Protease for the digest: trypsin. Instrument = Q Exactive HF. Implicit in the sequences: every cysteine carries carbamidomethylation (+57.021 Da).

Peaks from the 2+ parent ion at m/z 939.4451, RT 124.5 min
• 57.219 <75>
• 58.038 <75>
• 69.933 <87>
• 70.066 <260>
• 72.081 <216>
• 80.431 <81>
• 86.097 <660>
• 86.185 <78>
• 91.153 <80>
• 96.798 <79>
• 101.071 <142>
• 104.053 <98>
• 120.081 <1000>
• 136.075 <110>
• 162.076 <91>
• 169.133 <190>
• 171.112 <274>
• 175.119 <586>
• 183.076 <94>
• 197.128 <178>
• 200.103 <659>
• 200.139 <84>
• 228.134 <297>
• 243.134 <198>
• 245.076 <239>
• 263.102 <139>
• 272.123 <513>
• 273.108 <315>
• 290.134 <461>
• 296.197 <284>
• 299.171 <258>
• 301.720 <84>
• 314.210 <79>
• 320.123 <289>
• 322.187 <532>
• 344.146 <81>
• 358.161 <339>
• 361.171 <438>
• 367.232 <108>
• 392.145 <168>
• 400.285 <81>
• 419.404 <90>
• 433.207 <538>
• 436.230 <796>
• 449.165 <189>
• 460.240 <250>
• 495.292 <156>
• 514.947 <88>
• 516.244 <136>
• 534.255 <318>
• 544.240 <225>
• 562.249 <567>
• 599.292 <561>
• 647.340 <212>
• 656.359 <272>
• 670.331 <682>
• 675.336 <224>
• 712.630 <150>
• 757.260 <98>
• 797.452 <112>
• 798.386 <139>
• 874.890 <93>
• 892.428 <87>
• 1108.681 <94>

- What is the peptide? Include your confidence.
  LGFDELSGNFQAYNFR (prob. 0.99)

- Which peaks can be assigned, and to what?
  m/z 175.119: y1
m/z 322.187: y2
m/z 436.230: y3
m/z 599.292: y4
m/z 670.331: y5
m/z 798.386: y6
m/z 171.112: b2
m/z 433.207: b4
m/z 562.249: b5
m/z 675.336: b6
m/z 544.240: b5-H2O
m/z 534.255: a5
m/z 647.340: a6
m/z 200.103: internal QA
m/z 243.134: internal EL
m/z 245.076: internal DE
m/z 263.102: internal FD
m/z 320.123: internal GFD
m/z 358.161: internal DEL
m/z 392.145: internal FDE
m/z 449.165: internal GFDE
m/z 86.097: immonium L/I
m/z 101.071: immonium Q
m/z 120.081: immonium F
m/z 136.075: immonium Y